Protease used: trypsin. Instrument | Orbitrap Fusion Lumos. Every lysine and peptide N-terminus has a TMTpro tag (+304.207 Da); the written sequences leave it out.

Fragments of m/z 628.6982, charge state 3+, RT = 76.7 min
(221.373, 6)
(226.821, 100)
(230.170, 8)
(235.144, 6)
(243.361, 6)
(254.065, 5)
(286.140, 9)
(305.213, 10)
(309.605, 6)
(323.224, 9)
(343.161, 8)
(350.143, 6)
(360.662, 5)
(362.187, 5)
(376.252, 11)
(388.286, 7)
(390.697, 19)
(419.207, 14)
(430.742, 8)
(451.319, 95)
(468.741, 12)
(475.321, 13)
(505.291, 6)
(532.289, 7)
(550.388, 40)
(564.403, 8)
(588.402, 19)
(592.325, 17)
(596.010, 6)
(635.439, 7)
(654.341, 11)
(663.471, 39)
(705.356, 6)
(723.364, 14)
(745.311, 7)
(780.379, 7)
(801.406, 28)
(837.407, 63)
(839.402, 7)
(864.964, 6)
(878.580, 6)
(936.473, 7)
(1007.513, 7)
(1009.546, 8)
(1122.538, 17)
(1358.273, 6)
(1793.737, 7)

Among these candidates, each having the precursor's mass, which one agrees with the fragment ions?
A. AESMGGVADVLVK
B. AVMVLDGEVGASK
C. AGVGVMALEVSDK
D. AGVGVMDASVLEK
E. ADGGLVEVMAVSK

Result: A, AESMGGVADVLVK.

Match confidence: secure
Interpreted peaks:
mz,ion
451.32,y1 +K
550.39,y2 +V
663.47,y3 +L
376.25,b1 +A
505.29,b2 +E
592.33,b3 +S
723.36,b4 +M
780.38,b5 +G
837.41,b6 +G
936.47,b7 +V
1007.51,b8 +A
1122.54,b9 +D
705.36,b4-H2O
286.14,int. VAD
343.16,int. GVAD
305.21,whole tag